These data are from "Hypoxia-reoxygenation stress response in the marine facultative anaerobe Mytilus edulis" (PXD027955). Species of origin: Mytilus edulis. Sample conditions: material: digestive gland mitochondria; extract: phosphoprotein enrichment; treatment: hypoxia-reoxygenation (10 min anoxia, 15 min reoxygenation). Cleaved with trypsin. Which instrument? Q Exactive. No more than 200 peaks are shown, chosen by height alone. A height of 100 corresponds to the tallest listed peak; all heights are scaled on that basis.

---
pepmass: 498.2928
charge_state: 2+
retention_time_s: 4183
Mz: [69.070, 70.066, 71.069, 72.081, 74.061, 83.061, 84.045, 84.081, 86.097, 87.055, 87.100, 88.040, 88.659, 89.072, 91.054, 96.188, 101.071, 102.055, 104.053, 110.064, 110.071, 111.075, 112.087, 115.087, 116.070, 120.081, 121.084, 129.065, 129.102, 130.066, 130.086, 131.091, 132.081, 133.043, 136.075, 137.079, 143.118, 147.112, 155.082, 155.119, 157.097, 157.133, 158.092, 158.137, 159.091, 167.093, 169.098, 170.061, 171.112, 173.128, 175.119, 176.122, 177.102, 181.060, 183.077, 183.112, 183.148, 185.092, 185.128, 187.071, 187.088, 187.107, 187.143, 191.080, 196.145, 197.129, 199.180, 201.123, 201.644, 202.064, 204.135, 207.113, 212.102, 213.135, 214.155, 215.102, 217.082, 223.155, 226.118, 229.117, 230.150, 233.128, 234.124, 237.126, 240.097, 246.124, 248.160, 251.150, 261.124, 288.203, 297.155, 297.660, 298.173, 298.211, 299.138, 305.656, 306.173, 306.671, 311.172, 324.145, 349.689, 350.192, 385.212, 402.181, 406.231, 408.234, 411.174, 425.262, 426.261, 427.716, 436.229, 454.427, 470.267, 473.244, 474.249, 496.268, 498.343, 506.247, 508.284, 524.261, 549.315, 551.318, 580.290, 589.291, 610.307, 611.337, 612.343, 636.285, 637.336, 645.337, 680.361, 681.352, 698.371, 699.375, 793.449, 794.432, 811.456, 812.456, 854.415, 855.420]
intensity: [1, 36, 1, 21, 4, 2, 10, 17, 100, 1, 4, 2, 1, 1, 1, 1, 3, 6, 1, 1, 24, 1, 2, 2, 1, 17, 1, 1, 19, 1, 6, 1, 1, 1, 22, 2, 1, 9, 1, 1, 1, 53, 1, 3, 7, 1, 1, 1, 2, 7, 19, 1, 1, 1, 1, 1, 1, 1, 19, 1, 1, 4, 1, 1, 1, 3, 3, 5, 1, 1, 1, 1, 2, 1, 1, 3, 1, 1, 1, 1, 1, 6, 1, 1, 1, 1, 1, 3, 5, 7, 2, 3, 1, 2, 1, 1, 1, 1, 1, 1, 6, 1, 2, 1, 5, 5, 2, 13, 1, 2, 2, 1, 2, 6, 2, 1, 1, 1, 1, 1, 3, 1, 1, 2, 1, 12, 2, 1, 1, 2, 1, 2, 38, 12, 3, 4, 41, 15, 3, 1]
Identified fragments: 86.097 -> imm L/I; 157.133 -> a2; 811.456 -> y6; 698.371 -> y5; 110.071 -> imm H; 175.119 -> y1; 185.128 -> b2; 812.456 -> y6 M+1; 425.262 -> y3; 699.375 -> y5 M+1; 611.337 -> y4; 173.128 -> int. LS-28; 159.091 -> imm W; 288.203 -> y2; 349.689 -> y5^2; 201.123 -> int. LS; 406.231 -> y6^2; 408.234 -> y3-17; 794.432 -> y6-17; 87.100 -> imm L/I M+1; 251.150 -> int. HI; 793.449 -> y6-18; 297.660 -> y4-17^2; 158.137 -> a2 M+1; 411.174 -> int. SWH; 112.087 -> imm R-17; 298.211 -> b3; 612.343 -> y4 M+1; 524.261 -> int. LSWH; 306.173 -> y4^2; 350.192 -> y5^2 M+1; 324.145 -> int. WH; 426.261 -> y3 M+1; 680.361 -> y5-18; 158.092 -> y1-17; 223.155 -> int. HI-28; 176.122 -> y1 M+1; 111.075 -> imm H M+1; 183.112 -> int. LS-18
Sequences that fit:
1. AILSWHIR | firm
PTMs: none
Chemical formula: C47H74N14O10
Monoisotopic mass: 994.5712 Da
Error: -0.2 ppm
Bond coverage: 6 of 7
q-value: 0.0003